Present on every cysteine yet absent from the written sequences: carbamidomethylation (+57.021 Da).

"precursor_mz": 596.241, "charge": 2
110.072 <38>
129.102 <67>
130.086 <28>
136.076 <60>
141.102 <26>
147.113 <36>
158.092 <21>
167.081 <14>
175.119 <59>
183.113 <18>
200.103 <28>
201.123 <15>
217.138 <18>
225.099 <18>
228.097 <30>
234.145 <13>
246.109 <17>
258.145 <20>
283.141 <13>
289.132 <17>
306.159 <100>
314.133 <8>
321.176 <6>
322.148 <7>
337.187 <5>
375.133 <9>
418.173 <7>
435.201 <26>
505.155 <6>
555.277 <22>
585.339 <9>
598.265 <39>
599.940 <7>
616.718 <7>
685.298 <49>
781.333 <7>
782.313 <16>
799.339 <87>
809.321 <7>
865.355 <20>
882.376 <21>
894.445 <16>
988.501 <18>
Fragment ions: 175.12 (y1 +R) | 306.16 (y2 +M) | 435.20 (y3 +E) | 598.27 (y4 +Y) | 685.30 (y5 +S) | 799.34 (y6 +N) | 246.11 (b3 +SGT) | 158.09 (y1-NH3) | 289.13 (y2-NH3) | 418.17 (y3-NH3) | 781.33 (y6-H2O) | 782.31 (y6-NH3) | 882.38 (y7-CH4SO) | 228.10 (b3-H2O) | 375.13 (b4-H2O) | 136.08 (immonium Y)
Rank 1: SGTM[Oxidation]NSYEMR (0.99)
Molecular formula: C46H74N14O19S2
Explained intensity: 54%
Bond coverage: 7 of 9
Protein: Calpain-2 catalytic subunit (Capn2, O08529)
Protein positions: 619-628
Protein's organism: Mus musculus
Precursor neutral mass: 1190.467 Da
Order not fixed by the main ion series: S1-T3

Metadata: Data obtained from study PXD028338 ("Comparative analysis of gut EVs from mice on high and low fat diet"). The sample was sourced from Mus musculus. Sample conditions: material: small intestine-derived extracellular vesicles; treatment: high-fat diet; extract: ultracentrifugation and sucrose cushion EV pellet. Protein digestion was performed with trypsin. For these measurements the instrument was Q Exactive HF.